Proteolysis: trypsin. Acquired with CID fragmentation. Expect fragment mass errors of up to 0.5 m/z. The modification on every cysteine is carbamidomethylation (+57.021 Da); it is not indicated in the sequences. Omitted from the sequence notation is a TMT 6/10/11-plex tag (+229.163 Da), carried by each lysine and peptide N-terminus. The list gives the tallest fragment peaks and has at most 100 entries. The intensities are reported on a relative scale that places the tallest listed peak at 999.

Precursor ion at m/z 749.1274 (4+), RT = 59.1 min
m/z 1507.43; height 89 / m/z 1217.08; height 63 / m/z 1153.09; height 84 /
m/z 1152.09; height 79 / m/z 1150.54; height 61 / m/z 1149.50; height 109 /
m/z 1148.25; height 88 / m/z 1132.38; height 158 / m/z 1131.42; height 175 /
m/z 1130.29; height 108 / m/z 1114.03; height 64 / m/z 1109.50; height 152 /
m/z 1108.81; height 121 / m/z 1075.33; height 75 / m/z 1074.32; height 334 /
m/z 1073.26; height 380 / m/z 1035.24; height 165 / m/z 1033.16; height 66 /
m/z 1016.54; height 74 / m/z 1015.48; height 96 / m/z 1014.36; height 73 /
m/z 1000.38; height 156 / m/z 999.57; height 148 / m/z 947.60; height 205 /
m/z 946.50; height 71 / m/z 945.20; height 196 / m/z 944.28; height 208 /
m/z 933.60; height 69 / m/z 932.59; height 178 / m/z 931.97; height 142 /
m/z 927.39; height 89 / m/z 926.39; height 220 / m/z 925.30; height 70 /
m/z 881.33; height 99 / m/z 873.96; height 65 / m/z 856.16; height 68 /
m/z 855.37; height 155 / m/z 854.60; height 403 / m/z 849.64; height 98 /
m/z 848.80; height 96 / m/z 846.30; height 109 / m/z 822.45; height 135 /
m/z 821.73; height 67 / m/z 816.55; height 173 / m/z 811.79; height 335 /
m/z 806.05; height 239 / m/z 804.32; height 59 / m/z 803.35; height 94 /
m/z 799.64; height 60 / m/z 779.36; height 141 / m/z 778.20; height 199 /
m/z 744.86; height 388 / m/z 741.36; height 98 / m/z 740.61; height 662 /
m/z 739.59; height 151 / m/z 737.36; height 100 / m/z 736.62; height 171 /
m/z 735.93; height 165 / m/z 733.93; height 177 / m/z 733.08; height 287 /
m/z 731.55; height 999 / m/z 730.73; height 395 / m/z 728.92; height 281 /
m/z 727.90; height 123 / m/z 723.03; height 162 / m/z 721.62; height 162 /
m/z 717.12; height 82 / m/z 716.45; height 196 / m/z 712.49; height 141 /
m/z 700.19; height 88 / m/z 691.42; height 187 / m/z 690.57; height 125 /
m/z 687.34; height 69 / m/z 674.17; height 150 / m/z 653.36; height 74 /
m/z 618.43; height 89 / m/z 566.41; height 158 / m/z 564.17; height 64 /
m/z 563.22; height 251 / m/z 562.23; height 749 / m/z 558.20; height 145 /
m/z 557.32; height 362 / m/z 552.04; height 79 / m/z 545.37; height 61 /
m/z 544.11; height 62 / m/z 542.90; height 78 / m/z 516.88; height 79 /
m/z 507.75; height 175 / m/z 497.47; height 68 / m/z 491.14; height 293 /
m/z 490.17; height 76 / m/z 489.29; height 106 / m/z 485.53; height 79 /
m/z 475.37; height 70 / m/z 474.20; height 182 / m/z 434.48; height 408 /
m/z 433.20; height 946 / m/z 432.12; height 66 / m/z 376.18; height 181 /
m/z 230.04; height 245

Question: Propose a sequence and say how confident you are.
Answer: EDAEEQTVKPGPEEAM[Oxidation]SEEGK
Assignment confidence: 0.99

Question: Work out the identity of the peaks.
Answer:
376.18	y1+
433.20	y2+
474.20	b2+
475.37	b2+ iso1
562.23	y3+
563.22	y3+ iso1
674.17	b4+
691.42	y4+
778.20	y5+
803.35	b5+
804.32	b5+ iso1
821.73	b11++
925.30	y6+
931.97	y13++
999.57	b14++
1014.36	b7-H2O+
1035.24	b15++
1108.81	b16++
1131.42	b8+
1132.38	b8+ iso1

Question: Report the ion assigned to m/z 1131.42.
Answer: m/z 1131.42 is identified as b8+, representing the first 8 residues (EDAEEQTV), charge 1+.

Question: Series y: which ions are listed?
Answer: y1, y2, y3, y4, y5, y6 and y13.

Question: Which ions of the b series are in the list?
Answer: b2, b4, b5, b8, b11, b14, b15 and b16.

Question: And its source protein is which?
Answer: Microtubule-associated protein 1A (Map1a, Q9QYR6, Mus musculus), residues 1036 to 1056.